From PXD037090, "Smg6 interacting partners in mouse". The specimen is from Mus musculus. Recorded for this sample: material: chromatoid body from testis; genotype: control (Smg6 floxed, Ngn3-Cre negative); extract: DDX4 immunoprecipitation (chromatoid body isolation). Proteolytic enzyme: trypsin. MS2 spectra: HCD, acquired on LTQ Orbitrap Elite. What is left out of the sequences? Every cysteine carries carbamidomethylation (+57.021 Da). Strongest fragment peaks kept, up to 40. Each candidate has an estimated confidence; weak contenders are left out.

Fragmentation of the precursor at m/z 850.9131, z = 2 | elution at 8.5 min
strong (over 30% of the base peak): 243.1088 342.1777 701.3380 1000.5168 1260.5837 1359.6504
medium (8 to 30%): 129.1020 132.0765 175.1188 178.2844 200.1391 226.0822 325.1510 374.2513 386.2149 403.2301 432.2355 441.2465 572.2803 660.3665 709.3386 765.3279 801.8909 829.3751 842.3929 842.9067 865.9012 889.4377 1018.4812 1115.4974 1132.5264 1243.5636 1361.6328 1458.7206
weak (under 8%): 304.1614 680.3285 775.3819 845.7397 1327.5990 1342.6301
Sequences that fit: {"NQVVQNENDEKVER": "99%"}
PTMs: none; Theoretical neutral mass: 1699.8125 Da; Bonds covered: 10 of 13; Protein match: Meiosis-specific nuclear structural protein 1 (Mns1, Q61884); Observed mass: 1699.812 Da; Order not fixed by the main ion series: N1-Q2, N8-D9, E10-K11
Peaks accounted for:
175.12 y(1)
226.08 b(2)-NH3
243.11 b(2)
304.16 y(2)
325.15 b(3)-NH3
342.18 b(3)
403.23 y(3)
441.25 b(4)
660.37 y(5)
680.33 y(11)++
842.39 prec-NH3++
889.44 y(7)
1018.48 y(8)
1115.50 y(9)-NH3
1132.53 y(9)
1243.56 y(10)-NH3
1260.58 y(10)
1342.63 y(11)-NH3
1359.65 y(11)
1458.72 y(12)